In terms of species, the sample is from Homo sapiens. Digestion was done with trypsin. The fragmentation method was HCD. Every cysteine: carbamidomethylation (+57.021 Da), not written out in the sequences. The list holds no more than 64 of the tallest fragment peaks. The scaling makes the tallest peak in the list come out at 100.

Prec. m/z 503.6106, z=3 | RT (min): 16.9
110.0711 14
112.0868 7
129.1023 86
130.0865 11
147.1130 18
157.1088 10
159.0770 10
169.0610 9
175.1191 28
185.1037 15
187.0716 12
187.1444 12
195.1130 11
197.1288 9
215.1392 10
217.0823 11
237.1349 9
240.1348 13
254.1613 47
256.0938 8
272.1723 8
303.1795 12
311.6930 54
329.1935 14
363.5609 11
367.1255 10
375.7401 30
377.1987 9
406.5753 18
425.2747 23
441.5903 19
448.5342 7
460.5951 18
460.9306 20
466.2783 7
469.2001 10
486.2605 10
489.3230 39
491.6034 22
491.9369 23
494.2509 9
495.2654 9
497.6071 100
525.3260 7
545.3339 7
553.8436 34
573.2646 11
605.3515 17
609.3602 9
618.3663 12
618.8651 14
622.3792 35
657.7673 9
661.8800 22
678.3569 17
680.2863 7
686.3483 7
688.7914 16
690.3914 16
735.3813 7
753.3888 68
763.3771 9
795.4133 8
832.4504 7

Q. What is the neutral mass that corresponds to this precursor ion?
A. 1507.810 Da. Working: subtract the proton mass 1.00728 from the m/z, then multiply by 3.

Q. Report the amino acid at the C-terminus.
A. The residue is arginine (R).

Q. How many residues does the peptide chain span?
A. It has 13 residues.

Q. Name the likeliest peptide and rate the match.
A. EGSEEKVKPPRPR, secure

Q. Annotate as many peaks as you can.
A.
175.1191,y1
272.1723,y2
525.3260,y4
622.3792,y5
311.6930,y5^2
375.7401,y6^2
425.2747,y7^2
489.3230,y8^2
553.8436,y9^2
618.3663,y10^2
661.8800,y11^2
441.5903,y11^3
690.3914,y12^2
460.5951,y12^3
187.0716,b2
157.1088,y1-H2O
254.1613,y2-H2O
605.3515,y5-NH3
303.1795,y5-NH3^2
545.3339,y9-NH3^2
609.3602,y10-H2O^2
169.0610,b2-H2O
256.0938,b3-H2O
159.0770,a2
497.6071,prec-H2O^3
195.1130,int PP
217.0823,int SE
112.0868,imm. R-NH3
460.9306,y12^3 M+1
618.8651,y10^2 M+1